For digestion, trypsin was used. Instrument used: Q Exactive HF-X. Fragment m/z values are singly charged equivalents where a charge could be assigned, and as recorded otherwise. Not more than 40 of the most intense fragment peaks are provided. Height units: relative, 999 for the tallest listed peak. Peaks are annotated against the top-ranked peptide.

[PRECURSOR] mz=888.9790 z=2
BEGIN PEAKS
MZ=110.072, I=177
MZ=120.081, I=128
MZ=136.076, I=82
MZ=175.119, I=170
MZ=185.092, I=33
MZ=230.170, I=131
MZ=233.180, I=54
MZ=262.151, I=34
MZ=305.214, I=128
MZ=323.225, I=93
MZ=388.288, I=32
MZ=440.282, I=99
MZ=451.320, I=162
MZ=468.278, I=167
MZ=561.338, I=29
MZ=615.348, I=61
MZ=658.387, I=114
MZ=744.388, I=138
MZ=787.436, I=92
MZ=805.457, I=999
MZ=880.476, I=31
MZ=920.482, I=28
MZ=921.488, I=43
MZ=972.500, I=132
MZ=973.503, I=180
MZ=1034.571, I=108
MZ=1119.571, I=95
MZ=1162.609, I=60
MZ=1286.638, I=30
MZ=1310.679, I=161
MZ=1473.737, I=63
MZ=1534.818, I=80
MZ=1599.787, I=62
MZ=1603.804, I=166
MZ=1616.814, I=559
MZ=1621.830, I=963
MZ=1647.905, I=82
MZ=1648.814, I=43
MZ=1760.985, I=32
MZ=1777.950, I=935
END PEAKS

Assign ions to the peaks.
175.119 y1
262.151 y2
561.338 y5
658.387 y6
805.457 y7
920.482 y8
1162.609 y10
468.278 b1
615.348 b2
744.388 b3
972.500 b5
1119.571 b6
440.282 a1
120.081 immonium F
136.076 immonium Y
305.214 tag ion

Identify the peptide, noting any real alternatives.
(tmtpro)-YFEIDFPSIVSR (99%)

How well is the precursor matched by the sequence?
By calculation the m/z is 888.9782, which means an error of +0.9 ppm.

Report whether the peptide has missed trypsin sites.
None were missed.

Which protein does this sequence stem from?
Leucine carboxyl methyltransferase 1 (LCMT1, A0A9F5IXQ5), residues 110 to 121.

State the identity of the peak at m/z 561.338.
The ion at m/z 561.338 is y5, corresponding to the last 5 residues (SIVSR), charge 1+.